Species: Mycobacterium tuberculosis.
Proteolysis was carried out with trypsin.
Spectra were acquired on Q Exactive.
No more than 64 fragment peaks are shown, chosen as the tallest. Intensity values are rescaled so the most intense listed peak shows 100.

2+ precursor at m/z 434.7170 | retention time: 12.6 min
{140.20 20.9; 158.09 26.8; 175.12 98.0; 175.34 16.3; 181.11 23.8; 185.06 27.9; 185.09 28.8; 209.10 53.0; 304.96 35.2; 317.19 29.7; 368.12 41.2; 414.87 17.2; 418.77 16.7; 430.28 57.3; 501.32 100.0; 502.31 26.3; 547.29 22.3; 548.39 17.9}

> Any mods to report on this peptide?
Nope.

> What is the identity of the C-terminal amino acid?
Residue: arginine (R).

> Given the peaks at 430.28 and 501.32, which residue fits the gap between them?
Gap: 71.04 | Match: alanine (A) | Residue mass: 71.04

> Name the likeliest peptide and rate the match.
DDHALAAR
Certainty: firm
Lower-ranked matches: n/a

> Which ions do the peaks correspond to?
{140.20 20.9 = ?; 158.09 26.8 = y1-17; 175.12 98.0 = y1; 175.34 16.3 = ?; 181.11 23.8 = internal-HA-28; 185.06 27.9 = ?; 185.09 28.8 = ?; 209.10 53.0 = internal-HA; 304.96 35.2 = ?; 317.19 29.7 = y3; 368.12 41.2 = b3; 414.87 17.2 = ?; 418.77 16.7 = ?; 430.28 57.3 = y4; 501.32 100.0 = y5; 502.31 26.3 = ?; 547.29 22.3 = ?; 548.39 17.9 = ?}